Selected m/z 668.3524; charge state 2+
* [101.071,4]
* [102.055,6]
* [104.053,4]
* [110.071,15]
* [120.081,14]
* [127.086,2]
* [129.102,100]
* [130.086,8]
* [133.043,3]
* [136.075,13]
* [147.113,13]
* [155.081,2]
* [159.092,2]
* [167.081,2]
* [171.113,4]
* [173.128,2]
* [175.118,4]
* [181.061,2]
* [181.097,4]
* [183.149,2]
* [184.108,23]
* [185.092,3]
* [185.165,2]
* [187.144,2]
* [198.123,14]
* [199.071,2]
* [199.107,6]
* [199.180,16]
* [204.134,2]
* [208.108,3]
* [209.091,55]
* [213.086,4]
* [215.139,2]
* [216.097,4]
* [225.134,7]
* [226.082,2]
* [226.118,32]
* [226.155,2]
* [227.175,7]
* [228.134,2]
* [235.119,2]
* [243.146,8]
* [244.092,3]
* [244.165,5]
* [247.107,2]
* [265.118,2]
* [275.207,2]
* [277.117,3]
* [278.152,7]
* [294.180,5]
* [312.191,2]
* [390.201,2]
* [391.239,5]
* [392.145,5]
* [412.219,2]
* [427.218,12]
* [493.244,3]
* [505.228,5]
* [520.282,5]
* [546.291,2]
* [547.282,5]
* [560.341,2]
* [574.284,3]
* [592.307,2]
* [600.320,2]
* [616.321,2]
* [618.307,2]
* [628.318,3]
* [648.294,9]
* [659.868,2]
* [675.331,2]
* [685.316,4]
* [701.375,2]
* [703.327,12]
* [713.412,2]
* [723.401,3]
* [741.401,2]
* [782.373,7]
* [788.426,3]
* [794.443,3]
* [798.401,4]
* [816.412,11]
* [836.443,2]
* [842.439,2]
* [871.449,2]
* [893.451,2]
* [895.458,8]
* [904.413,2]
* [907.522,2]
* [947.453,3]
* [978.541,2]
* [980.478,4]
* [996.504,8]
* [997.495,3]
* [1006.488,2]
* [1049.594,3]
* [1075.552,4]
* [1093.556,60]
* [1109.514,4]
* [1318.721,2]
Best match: NKPTLDFELMK - almost certain
Mods: none
Chemical formula: C60H98N14O18S
Theoretical neutral mass: 1334.6904 Da
Precursor error: -0.1 ppm
Bond coverage: 8 of 10
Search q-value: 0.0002
From protein: Genome polyprotein (Q66459)
Protein positions: 37-47
Species: Dengue virus
Neutral mass: 1334.690 Da
Order not shown by the fragments: N1-K2, D6-F7
Peak annotations:
147.113  y1
278.152  y2
391.239  y3
520.282  y4
782.373  y6
895.458  y7
996.504  y8
1093.556  y9
547.282  y9++
243.146  b2
129.102  y1-H2O
130.086  y1-NH3
1075.552  y9-H2O
225.134  b2-H2O
226.118  b2-NH3
294.180  internal-PTL-H2O
312.191  internal-PTL
390.201  internal-FEL
392.145  internal-DFE
427.218  internal-PTLD
505.228  internal-LDFE
574.284  internal-PTLDF
703.327  internal-PTLDFE
102.055  Imm-E
104.053  Imm-M
120.081  Imm-F

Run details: Species in the dataset: Aedes aegypti and Dengue virus. The digestion used trypsin.